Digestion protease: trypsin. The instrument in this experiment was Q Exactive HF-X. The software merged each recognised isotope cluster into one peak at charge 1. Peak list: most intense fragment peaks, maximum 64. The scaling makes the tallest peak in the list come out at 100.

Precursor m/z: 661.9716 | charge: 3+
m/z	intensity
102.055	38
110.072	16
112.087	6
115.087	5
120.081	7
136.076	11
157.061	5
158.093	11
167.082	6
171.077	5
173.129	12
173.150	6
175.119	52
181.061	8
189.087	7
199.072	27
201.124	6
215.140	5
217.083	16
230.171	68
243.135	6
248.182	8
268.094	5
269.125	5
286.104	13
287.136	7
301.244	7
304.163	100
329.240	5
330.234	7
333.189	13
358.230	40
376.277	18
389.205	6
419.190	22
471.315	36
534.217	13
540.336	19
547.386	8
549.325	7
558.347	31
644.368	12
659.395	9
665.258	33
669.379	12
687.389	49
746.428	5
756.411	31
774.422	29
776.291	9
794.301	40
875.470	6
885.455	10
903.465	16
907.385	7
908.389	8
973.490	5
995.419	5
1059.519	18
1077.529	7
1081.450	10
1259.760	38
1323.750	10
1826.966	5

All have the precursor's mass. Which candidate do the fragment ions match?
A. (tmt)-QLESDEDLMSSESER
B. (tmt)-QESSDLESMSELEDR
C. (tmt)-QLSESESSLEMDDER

C - (tmt)-QLSESESSLEMDDER. b and y ion matches: 5 for A, 3 for B and 15 for C.

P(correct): 0.99
Interpreted peaks: [(304.163, "y(2)"), (230.171, "tag ion"), (175.119, "y(1)"), (687.389, "b(4)"), (794.301, "y(6)"), (358.230, "b(1)"), (102.055, "immonium E"), (471.315, "b(2)"), (665.258, "y(5)"), (558.347, "b(3)"), (756.411, "b(5)-H2O"), (774.422, "b(5)"), (199.072, "internal SE-H2O"), (419.190, "y(3)"), (540.336, "b(3)-H2O"), (1059.519, "b(8)-H2O"), (903.465, "b(6)"), (217.083, "internal SE"), (534.217, "y(4)"), (669.379, "b(4)-H2O"), (173.129, "internal LS-CO"), (158.093, "y(1)-NH3"), (1081.450, "y(9)"), (885.455, "b(6)-H2O"), (659.395, "a(4)"), (776.291, "y(6)-H2O"), (330.234, "a(1)"), (189.087, "internal SE-CO"), (287.136, "y(2)-NH3"), (907.385, "y(7)"), (1077.529, "b(8)"), (112.087, "immonium R-NH3"), (875.470, "a(6)"), (243.135, "internal LE"), (201.124, "internal LS"), (215.140, "internal LE-CO"), (746.428, "a(5)")]